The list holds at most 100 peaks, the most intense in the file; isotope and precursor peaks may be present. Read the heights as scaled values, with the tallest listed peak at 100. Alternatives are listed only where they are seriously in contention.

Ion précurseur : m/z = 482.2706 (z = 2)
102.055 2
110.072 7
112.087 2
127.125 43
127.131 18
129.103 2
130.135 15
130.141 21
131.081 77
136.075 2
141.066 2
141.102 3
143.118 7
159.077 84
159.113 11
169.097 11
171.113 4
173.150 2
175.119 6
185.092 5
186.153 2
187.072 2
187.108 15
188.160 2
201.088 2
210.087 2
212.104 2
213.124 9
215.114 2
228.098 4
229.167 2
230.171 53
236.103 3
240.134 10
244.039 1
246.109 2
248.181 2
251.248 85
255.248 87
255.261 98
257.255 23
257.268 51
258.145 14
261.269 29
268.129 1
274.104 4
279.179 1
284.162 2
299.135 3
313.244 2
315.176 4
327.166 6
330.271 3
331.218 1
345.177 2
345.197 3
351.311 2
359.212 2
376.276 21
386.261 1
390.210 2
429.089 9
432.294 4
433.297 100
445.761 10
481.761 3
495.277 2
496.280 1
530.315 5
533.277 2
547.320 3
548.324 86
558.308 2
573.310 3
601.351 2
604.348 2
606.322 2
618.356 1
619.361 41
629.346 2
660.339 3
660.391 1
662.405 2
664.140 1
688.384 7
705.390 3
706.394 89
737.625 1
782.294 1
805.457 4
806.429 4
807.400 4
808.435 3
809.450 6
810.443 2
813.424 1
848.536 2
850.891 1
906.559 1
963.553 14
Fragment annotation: 376.276 [y1], 433.297 [y2], 548.324 [y3], 619.361 [y4], 706.394 [y5], 805.457 [y6], 159.077 [b2], 258.145 [b3], 345.177 [b4], 530.315 [y3-H2O], 601.351 [y4-H2O], 688.384 [y5-H2O], 141.066 [b2-H2O], 240.134 [b3-H2O], 327.166 [b4-H2O], 143.118 [internal-AV-CO], 159.113 [internal-VS-CO], 169.097 [internal-VS-H2O], 171.113 [internal-AV], 187.072 [internal-AD], 187.108 [internal-VS], 274.104 [internal-SAD], 230.171 [tag ion], 127.125 [reporter ion], 127.131 [reporter ion], 130.135 [reporter ion], 130.141 [reporter ion]
Peptide: SAVSADGK[TMT6plex] (confidence 0.99)
Mods: a TMT 6/10/11-plex tag on K8; Elemental formula: C37[13C]4H71N10[15N]O15; Mass error: +3.2 ppm; Explained intensity: 51%; Backbone bonds with an ion: 6 of 7; Neutral mass: 962.527 Da; Stretches of unproven order: S1-A2

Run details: The sample was sourced from Cyprinodon variegatus. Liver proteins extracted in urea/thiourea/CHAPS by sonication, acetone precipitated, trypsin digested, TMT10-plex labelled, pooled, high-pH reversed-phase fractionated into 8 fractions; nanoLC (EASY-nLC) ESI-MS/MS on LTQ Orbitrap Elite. The sample: run type: fraction series; material: liver; sex: male; TMT mix: 5 ethinyl estradiol 100 ng/L pools and 5 solvent control (DMSO) pools; time: 7 days exposure. The enzyme used for digestion was trypsin. Acquisition was done on LTQ Orbitrap Elite.